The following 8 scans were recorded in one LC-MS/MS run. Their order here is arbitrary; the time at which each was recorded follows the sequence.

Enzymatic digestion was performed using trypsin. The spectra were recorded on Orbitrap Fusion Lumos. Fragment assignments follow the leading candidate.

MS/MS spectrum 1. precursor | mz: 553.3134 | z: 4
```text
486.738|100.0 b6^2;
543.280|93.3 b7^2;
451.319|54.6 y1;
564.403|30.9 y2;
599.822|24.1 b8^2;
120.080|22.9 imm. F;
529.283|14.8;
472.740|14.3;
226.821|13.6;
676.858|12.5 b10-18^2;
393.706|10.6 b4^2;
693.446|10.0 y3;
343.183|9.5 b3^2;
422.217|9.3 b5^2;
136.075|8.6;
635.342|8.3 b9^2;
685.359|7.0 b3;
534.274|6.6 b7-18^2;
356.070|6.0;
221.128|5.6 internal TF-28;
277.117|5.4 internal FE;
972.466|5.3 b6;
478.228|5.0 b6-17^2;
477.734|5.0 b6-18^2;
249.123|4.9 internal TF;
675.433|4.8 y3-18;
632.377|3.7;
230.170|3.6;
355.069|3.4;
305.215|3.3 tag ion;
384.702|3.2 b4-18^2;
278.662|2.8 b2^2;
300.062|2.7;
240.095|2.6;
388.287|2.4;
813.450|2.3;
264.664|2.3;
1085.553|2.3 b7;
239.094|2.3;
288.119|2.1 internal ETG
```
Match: [TMTpro]-NHETGELLATFELK[TMTpro] [0.99]
RT: 79.8 min

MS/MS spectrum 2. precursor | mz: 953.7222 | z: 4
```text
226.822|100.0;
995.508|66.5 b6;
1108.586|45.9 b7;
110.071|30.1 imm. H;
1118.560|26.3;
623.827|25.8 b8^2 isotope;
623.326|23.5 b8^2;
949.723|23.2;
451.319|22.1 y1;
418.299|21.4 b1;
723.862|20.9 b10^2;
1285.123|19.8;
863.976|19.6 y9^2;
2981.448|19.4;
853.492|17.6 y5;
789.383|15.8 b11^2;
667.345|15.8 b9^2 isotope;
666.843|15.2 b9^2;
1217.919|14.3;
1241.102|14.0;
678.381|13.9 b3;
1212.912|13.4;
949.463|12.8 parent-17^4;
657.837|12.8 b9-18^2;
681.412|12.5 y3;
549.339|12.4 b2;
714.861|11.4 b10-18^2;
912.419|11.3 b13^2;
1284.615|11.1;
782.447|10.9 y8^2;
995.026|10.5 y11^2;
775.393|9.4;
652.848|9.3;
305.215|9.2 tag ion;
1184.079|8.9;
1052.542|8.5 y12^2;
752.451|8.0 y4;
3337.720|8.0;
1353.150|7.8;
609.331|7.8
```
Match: [TMTpro]-IMETTDLHSNMMDFDYYK[TMTpro]DTATEK[TMTpro] [0.99]
RT: 79.8 min

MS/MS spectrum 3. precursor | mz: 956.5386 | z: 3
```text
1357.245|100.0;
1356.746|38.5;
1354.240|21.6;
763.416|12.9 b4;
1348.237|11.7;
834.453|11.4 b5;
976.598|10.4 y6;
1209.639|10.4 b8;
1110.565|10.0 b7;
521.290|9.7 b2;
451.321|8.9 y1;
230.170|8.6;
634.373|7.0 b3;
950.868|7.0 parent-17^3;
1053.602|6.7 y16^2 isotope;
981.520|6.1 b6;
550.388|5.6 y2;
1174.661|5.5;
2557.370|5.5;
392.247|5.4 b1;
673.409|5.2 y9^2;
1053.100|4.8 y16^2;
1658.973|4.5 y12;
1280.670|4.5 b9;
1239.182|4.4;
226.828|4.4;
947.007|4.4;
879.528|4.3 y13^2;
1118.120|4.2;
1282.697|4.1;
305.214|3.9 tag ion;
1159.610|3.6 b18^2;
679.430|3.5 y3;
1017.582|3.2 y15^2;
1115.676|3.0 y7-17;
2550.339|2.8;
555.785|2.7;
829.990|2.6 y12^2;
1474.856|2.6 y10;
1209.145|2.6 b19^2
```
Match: [TMTpro]-SELEAFEVALENVRPTVEVK[TMTpro] [0.99]
RT: 89.6 min

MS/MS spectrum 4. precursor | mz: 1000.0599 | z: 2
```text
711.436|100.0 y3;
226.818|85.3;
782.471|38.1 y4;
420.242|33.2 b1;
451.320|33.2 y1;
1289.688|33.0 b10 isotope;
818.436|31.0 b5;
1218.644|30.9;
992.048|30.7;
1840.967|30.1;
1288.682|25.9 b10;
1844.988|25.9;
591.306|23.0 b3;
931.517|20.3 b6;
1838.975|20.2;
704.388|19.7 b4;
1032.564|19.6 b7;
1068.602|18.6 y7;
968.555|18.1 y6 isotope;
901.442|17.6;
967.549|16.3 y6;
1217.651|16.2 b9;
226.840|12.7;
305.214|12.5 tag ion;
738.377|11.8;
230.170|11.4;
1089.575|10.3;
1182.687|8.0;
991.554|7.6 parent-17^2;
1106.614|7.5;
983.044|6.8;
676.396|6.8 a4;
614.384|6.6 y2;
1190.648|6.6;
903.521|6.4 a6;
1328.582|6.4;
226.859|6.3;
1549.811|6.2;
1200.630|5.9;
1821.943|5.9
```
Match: [TMTpro]-DGNLNLTGQAPYK[TMTpro] [0.99]
RT: 61.1 min

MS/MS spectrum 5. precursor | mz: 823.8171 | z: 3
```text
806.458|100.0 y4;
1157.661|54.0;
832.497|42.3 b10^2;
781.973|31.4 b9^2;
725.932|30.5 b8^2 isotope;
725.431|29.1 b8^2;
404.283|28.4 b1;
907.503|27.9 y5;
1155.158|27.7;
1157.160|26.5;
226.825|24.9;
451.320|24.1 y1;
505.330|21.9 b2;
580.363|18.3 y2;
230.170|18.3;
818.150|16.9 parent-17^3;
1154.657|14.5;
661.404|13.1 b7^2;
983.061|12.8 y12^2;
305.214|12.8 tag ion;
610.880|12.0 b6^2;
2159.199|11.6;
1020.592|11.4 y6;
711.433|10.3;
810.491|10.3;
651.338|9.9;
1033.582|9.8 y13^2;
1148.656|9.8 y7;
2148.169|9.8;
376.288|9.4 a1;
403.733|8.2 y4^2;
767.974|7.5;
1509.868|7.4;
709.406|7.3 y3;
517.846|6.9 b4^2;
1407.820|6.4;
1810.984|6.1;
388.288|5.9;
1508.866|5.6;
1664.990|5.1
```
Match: [TMTpro]-VTPK[TMTpro]GETQLTPEEK[TMTpro] [0.99]
RT: 53.6 min

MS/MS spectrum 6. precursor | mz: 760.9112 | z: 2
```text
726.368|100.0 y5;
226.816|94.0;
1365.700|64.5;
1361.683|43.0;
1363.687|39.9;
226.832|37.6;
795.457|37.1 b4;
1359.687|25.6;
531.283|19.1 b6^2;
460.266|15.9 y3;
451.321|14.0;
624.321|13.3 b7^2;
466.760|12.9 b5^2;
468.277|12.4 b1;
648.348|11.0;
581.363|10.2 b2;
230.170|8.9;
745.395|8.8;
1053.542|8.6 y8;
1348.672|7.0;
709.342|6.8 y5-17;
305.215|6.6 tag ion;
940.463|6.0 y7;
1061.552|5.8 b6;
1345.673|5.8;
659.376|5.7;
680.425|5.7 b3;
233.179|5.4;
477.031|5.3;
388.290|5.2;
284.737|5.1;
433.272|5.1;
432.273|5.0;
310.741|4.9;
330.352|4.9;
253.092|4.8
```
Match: [TMTpro]-YLVDHEWVR [0.99]
RT: 61.0 min

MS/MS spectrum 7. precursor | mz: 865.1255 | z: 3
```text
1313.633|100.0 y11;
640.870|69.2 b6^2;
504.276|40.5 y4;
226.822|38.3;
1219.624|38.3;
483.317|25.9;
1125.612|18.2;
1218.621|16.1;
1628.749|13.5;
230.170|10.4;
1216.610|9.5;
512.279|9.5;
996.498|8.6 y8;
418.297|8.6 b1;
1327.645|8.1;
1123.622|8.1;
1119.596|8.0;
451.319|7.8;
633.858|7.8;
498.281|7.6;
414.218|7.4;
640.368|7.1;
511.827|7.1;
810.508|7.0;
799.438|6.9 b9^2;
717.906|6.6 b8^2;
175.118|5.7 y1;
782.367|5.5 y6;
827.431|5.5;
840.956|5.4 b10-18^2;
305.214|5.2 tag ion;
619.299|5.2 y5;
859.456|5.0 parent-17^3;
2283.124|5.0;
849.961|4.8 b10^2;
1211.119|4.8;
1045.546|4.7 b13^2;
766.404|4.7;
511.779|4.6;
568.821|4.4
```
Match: [TMTpro]-LK[TMTpro]EGEDPGYTLYDLSER [0.99]
RT: 74.2 min

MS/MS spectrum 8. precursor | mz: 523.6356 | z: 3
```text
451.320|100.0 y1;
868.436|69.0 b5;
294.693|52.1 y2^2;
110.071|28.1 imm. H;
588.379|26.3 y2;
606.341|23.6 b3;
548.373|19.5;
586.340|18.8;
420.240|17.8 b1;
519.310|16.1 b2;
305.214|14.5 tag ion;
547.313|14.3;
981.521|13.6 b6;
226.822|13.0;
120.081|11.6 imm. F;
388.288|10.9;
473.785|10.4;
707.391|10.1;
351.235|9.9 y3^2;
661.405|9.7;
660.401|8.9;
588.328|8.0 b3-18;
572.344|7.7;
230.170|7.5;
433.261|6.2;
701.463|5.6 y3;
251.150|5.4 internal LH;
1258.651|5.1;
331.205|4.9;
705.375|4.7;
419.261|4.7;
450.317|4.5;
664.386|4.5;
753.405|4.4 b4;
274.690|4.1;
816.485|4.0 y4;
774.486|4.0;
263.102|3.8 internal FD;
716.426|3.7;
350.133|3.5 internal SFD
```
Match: [TMTpro]-DVSFDLHK[TMTpro] [0.99]
RT: 60.8 min